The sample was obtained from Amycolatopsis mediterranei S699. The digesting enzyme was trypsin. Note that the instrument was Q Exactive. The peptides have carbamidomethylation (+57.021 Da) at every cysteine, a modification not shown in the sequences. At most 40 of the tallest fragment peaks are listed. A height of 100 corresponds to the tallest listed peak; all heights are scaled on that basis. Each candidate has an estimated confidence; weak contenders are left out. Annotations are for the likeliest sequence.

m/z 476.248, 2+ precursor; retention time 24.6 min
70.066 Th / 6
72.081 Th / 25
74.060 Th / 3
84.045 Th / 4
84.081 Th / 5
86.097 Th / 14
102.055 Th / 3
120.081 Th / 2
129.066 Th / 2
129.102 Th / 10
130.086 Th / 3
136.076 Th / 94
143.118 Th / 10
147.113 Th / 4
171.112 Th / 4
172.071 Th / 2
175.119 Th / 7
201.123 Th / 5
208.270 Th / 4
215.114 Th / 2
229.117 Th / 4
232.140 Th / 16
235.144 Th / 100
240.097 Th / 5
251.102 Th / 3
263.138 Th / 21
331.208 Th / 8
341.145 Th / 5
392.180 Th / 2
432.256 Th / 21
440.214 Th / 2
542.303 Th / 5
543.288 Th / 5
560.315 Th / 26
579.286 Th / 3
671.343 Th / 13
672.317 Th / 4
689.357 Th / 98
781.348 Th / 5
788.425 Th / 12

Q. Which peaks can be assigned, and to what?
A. 175.12 y1 +R, 232.14 y2 +G, 331.21 y3 +V, 432.26 y4 +T, 560.32 y5 +Q, 689.36 y6 +E, 788.43 y7 +V, 263.14 b2 +YV, 392.18 b3 +E, 215.11 y2-NH3, 542.30 y5-H2O, 543.29 y5-NH3, 671.34 y6-H2O, 235.14 a2, 201.12 internal TV, 229.12 internal VE, 72.08 immonium V, 74.06 immonium T, 84.05 immonium E-H2O, 102.06 immonium E, 136.08 immonium Y

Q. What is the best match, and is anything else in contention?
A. YVEQTVGR
ID confidence: 99%

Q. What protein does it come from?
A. Chromosome partitioning protein ParA (RAM_25005, A0A9R0UA36), residues 174 to 181.